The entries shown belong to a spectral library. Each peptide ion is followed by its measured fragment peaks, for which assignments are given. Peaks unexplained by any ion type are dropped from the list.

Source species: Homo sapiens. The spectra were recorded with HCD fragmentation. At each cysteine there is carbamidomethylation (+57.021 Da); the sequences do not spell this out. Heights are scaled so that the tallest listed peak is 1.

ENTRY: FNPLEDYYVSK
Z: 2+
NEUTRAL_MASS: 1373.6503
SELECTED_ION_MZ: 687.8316
#mz;Abund;Annotation
102.055;0.07;immonium E
120.081;1.00;immonium F
129.102;0.21;y(1)-H2O
130.086;0.12;y(1)-NH3
136.075;0.18;immonium Y
147.112;0.07;y(1)
183.149;0.36;internal PL-CO
211.144;0.19;internal PL
215.139;0.04;internal LE-CO
216.134;0.03;y(2)-H2O
234.125;0.08;a(2)
234.144;0.15;y(2)
243.133;0.03;internal LE
245.092;0.16;b(2)-NH3
262.118;0.31;b(2)
333.213;0.05;y(3)
340.187;0.07;internal PLE
557.276;0.36;y(9)²⁺
659.336;0.11;y(5)
774.362;0.06;y(6)
781.335;0.12;internal PLEDYY
903.406;0.34;y(7)
1016.482;0.16;y(8)
1113.544;0.46;y(9)
Confidence in the match: 99%

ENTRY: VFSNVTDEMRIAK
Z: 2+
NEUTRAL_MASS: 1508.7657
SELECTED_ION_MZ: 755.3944
#mz;Abund;Annotation
102.055;0.08;immonium E
120.081;0.89;immonium F
129.102;0.72;y(1)-H2O
130.086;0.35;y(1)-NH3
147.113;0.62;y(1)
201.123;0.11;y(2)-NH3
202.082;0.21;internal SN
218.150;0.10;y(2)
219.150;0.77;a(2)
247.146;0.41;b(2)
430.206;0.16;b(4)-H2O
448.220;0.22;b(4)
588.799;0.11;y(10)²⁺
618.379;0.16;y(5)
632.322;0.35;y(11)²⁺
705.858;0.43;y(12)²⁺
746.880;0.28;parent-NH3²⁺
747.404;0.30;y(6)
862.441;0.22;y(7)
963.494;1.00;y(8)
1062.551;0.20;y(9)
1176.595;0.18;y(10)
1246.592;0.19;y(11)-NH3
1263.634;0.60;y(11)
Confidence in the match: 99%